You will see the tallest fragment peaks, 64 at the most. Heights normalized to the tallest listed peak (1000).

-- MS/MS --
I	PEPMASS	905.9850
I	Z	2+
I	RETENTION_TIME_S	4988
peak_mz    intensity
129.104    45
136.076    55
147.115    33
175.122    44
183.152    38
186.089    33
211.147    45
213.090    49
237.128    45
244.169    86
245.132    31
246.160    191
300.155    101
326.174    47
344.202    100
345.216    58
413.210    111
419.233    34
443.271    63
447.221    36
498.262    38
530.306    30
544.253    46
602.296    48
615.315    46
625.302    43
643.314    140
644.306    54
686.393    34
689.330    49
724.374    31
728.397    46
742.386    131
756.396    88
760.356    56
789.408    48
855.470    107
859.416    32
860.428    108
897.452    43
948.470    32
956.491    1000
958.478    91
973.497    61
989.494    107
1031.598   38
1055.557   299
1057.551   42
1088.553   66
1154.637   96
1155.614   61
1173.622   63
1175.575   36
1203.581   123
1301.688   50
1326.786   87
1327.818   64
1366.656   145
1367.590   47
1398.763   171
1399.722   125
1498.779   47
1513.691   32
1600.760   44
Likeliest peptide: IPDSPFVVPVASPSGDAR 0.99
PTMs: none
Monoisotopic mass: 1809.9261 Da
Precursor mass error: +16.2 ppm
Explained intensity: 53%
Backbone bonds with an ion: 12 of 17
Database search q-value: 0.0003
Organism: Homo sapiens
Neutral mass: 1809.955 Da
Termini: one end was not made by the enzyme
Residues whose order the peaks leave open: I1-P2, P9-V10, P13-D16
Peak identities:
mz,ion
175.12,y1
246.16,y2
602.30,y6
689.33,y7
760.36,y8
956.49,y10
1055.56,y11
1154.64,y12
1301.69,y13
1398.76,y14
211.15,b2
326.17,b3
413.21,b4
756.40,b7
855.47,b8
183.15,a2
897.45,p-NH3 2+
213.09,int(PD)
245.13,int(PF)
344.20,int(PFV)
443.27,int(PFVV)
643.31,int(PDSPFV)

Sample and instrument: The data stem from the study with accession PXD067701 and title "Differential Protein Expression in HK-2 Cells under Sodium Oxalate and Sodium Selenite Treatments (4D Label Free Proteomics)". Species of origin: Homo sapiens. Sample details: strain: HK-2; material: cells; treatment: sodium oxalate. Digestion was done with trypsin. Precursors were fragmented using HCD; instrument: Q Exactive.